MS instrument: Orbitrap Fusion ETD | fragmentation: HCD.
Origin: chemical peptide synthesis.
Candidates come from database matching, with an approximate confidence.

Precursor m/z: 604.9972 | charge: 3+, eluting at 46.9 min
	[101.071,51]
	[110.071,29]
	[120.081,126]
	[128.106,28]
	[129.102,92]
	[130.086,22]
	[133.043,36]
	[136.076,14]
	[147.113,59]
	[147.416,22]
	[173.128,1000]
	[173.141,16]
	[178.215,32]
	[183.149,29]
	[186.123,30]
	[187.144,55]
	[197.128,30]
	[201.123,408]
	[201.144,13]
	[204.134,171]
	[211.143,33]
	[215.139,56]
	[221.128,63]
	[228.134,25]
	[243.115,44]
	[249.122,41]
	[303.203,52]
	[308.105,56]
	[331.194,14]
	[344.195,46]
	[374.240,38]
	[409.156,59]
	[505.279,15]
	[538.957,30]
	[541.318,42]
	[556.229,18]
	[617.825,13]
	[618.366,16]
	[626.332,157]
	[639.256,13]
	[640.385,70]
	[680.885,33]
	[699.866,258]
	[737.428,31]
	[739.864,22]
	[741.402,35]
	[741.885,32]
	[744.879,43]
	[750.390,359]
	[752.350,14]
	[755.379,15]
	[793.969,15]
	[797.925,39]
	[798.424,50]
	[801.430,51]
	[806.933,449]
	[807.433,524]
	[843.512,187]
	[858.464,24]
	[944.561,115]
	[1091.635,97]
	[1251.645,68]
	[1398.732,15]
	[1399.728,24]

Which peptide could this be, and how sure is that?
TVITFC[+57.0215]FTPKLMAVGK
Confidence: 99%

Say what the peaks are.
F immonium at 120.081, y1-H2O at 129.102, y1-NH3 at 130.086, C(cam) immonium at 133.043, y1 at 147.113, a2 at 173.128, y2-H2O at 186.123, int(IT-CO) at 187.144, int(IT-H2O) at 197.128, b2 at 201.123, y2 at 204.134, int(IT) at 215.139, int(TF-CO) at 221.128, int(AVG) at 228.134, int(TF) at 249.122, y3 at 303.203, int(FC[+57.0215]) at 308.105, y4 at 374.240, int(TFC[+57.0215]) at 409.156, y5 at 505.279, int(PKLMA) at 541.318, int(TFC[+57.0215]F) at 556.229, y11-NH3++ at 617.825, y6 at 618.366, y11++ at 626.332, int(PKLMAV) at 640.385, y12++ at 699.866, y13-NH3++ at 741.885, y13++ at 750.390, y14-H2O++ at 797.925, y14-NH3++ at 798.424, y14++ at 806.933, y14++ isotope at 807.433, y8 at 843.512, y9 at 944.561, y10 at 1091.635, y11 at 1251.645, y12 at 1398.732, y12 isotope at 1399.728

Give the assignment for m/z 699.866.
The peak at m/z 699.866 belongs to y12++, i.e. the last 12 residues (FCFTPKLMAVGK), charge 2+.

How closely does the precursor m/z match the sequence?
The calculated value is m/z 604.9965, and the resulting error is +1.1 ppm.